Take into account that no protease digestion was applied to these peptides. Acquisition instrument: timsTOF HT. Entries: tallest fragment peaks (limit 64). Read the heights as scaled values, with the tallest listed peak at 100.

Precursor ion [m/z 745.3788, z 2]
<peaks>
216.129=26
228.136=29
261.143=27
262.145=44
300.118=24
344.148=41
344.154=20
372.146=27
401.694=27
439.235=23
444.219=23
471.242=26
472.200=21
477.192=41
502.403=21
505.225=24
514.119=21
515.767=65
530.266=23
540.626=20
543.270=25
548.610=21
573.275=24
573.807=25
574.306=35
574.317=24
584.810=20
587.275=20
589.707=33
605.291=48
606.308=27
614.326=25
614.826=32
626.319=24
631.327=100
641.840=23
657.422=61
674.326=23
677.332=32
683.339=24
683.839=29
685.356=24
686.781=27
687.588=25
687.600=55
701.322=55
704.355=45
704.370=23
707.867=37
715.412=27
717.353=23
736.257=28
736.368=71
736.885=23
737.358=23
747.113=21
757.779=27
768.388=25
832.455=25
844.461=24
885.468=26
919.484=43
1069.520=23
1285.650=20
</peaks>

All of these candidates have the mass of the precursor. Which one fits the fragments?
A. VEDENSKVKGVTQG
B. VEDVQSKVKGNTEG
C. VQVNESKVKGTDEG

Best fit: B

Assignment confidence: very strong
Peaks accounted for: 631.327 -> y12 2+; 736.368 -> precursor-H2O 2+; 515.767 -> y10-NH3 2+; 605.291 -> y6; 704.355 -> y7; 919.484 -> y9; 344.148 -> b3; 477.192 -> y5; 707.867 -> b13 2+; 885.468 -> b8; 573.807 -> y11 2+; 768.388 -> b7-H2O; 832.455 -> y8; 587.275 -> y6-H2O; 1285.650 -> b12